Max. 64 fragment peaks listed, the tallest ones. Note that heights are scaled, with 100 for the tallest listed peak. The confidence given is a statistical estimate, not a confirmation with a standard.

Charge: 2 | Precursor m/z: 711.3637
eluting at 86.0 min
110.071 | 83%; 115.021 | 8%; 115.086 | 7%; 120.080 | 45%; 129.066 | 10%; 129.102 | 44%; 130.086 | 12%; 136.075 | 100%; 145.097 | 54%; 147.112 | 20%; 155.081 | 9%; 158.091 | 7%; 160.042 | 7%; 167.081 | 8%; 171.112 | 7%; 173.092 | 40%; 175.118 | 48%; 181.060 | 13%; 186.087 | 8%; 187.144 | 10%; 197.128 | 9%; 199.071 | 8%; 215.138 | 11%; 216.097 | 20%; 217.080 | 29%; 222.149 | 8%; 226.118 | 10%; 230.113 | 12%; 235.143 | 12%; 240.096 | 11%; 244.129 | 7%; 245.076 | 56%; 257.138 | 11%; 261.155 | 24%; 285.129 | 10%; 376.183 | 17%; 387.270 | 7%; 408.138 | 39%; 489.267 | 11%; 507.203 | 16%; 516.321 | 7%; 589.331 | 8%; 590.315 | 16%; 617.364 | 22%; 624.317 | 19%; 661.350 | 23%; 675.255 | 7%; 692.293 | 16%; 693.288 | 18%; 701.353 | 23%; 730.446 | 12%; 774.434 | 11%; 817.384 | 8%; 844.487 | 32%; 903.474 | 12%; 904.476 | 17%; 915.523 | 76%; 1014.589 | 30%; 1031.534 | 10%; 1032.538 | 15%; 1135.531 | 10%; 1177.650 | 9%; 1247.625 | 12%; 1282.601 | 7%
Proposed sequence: DEYVANLTELVR
Assignment confidence: 0.99
Monoisotopic mass: 1420.7198 Da; Intensity explained: 44%; Source protein: SWI/SNF-related matrix-associated actin-dependent regulator of chromatin subfamily A member 4 (SMARCA4, P51532); Protein positions: 558-569; Neutral mass: 1420.713 Da; Termini: one end was not made by the enzyme
Peak labels:
110.071 | 83% [?]; 115.021 | 8% [?]; 115.086 | 7% [?]; 120.080 | 45% [?]; 129.066 | 10% [?]; 129.102 | 44% [?]; 130.086 | 12% [?]; 136.075 | 100% [imm Y]; 145.097 | 54% [?]; 147.112 | 20% [?]; 155.081 | 9% [?]; 158.091 | 7% [y1-NH3]; 160.042 | 7% [?]; 167.081 | 8% [?]; 171.112 | 7% [int VA]; 173.092 | 40% [?]; 175.118 | 48% [y1]; 181.060 | 13% [?]; 186.087 | 8% [int AN]; 187.144 | 10% [int LT-CO]; 197.128 | 9% [int LT-H2O]; 199.071 | 8% [?]; 215.138 | 11% [int LT]; 216.097 | 20% [?]; 217.080 | 29% [a2]; 222.149 | 8% [?]; 226.118 | 10% [?]; 230.113 | 12% [?]; 235.143 | 12% [?]; 240.096 | 11% [?]; 244.129 | 7% [?]; 245.076 | 56% [b2]; 257.138 | 11% [?]; 261.155 | 24% [?]; 285.129 | 10% [?]; 376.183 | 17% [?]; 387.270 | 7% [y3]; 408.138 | 39% [b3]; 489.267 | 11% [?]; 507.203 | 16% [b4]; 516.321 | 7% [?]; 589.331 | 8% [y10++]; 590.315 | 16% [?]; 617.364 | 22% [y5]; 624.317 | 19% [?]; 661.350 | 23% [?]; 675.255 | 7% [b6-NH3]; 692.293 | 16% [b6]; 693.288 | 18% [?]; 701.353 | 23% [?]; 730.446 | 12% [y6]; 774.434 | 11% [?]; 817.384 | 8% [?]; 844.487 | 32% [y7]; 903.474 | 12% [?]; 904.476 | 17% [?]; 915.523 | 76% [y8]; 1014.589 | 30% [y9]; 1031.534 | 10% [?]; 1032.538 | 15% [?]; 1135.531 | 10% [?]; 1177.650 | 9% [y10]; 1247.625 | 12% [b11]; 1282.601 | 7% [?]

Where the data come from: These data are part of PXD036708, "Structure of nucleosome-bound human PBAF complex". Source organism: Homo sapiens. Recorded for this sample: strain: Expi293F; material: purified recombinant PBAF complex bound to acetylated nucleosome; treatment: DSS cross-linking with ADP-BeF3. Cleaved with trypsin. The instrument in this experiment was Q Exactive; ions were fragmented by HCD.